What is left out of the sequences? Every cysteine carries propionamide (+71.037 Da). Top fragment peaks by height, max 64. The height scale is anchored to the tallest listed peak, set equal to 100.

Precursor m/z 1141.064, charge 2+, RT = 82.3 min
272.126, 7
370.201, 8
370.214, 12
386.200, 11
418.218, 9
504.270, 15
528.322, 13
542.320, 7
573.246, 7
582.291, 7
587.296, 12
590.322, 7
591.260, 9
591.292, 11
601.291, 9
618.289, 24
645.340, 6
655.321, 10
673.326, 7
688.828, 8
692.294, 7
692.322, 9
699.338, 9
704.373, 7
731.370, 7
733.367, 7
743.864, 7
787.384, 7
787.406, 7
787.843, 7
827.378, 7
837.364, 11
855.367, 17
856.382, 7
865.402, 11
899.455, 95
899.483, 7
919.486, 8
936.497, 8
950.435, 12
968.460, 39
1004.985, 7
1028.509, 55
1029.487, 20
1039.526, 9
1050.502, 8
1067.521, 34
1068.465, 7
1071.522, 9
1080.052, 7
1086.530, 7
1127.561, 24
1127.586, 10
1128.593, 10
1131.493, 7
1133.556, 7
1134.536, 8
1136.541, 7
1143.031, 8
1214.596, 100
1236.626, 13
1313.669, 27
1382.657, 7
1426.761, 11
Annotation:
ion	m/z
y5	618.289
y6 +L	731.370
y8 +PA	899.455
y9 +E	1028.509
y10 +V	1127.561
y11 +S	1214.596
y12 +V	1313.669
y13 +L	1426.761
b5	591.260
b6 +T	692.322
b7 +Y	855.367
b8 +L	968.460
b9 +V	1067.521
b12 +SVE	1382.657
b5-H2O	573.246
b7-H2O	837.364
b8-H2O	950.435
b10-H2O	1136.541
a7	827.378
a9	1039.526
Best match: AMLTCTYLVSVEPALDEQAR
Confidence in the match: secure
Competing matches: none
Modified residues: only the fixed ones; Calculated mass: 2280.1130 Da; Explained intensity: 57%; Bond coverage: 10 of 19; Protein match: Maestro heat-like repeat-containing protein family member 1 (MROH1, Q8NDA8); Location: 844-863; Taxon: Homo sapiens

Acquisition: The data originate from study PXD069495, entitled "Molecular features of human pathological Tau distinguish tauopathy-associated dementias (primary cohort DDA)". Species sampled: Homo sapiens. Conditions of this sample: material: cerebral cortex; clinical group: chronic traumatic encephalopathy; extract: sarkosyl-insoluble fraction. Peptides were generated by digestion with trypsin. Instrument = timsTOF Pro.